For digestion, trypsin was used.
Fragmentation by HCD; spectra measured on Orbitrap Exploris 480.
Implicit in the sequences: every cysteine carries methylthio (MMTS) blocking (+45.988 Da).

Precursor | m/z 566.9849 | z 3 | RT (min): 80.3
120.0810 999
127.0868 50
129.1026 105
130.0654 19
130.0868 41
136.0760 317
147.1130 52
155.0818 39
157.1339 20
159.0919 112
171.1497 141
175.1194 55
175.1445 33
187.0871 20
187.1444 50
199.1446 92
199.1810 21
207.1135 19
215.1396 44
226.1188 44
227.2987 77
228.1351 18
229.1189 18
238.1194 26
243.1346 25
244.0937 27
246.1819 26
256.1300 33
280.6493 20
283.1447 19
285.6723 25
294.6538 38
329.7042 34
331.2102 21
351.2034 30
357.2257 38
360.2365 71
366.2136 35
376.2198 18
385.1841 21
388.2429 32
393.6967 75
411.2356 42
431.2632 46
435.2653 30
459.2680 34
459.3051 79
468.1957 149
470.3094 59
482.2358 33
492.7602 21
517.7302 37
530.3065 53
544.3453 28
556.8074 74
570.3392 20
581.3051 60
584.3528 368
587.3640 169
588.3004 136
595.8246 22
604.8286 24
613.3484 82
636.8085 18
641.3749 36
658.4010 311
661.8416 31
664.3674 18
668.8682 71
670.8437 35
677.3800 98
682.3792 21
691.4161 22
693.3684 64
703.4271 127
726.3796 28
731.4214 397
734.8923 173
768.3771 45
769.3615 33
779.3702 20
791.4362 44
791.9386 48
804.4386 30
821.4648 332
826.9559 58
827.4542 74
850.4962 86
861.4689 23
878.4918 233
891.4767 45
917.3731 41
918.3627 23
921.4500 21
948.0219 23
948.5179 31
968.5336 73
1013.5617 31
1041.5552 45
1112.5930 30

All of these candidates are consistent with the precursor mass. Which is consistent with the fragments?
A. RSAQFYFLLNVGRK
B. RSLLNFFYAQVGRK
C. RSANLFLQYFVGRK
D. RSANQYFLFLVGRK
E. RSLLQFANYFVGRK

B, RSLLNFFYAQVGRK.

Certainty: 0.99
Peak identities: 120.0810 (imm F), 731.4214 (b6), 584.3528 (b5), 821.4648 (y7), 136.0760 (imm Y), 658.4010 (y6), 878.4918 (b7), 587.3640 (y5), 703.4271 (a6), 129.1026 (y1-H2O), 850.4962 (a7), 459.3051 (y4), 968.5336 (y8), 360.2365 (y3), 470.3094 (b4), 147.1130 (y1), 1041.5552 (b8), 411.2356 (y7++), 130.0868 (y1-NH3), 357.2257 (b3), 641.3749 (y6-NH3), 366.2136 (b6++), 329.7042 (y6++), 1013.5617 (a8), 804.4386 (y7-NH3), 1112.5930 (b9), 285.6723 (y5-NH3++), 861.4689 (b7-NH3), 570.3392 (y5-NH3), 228.1351 (int(LN))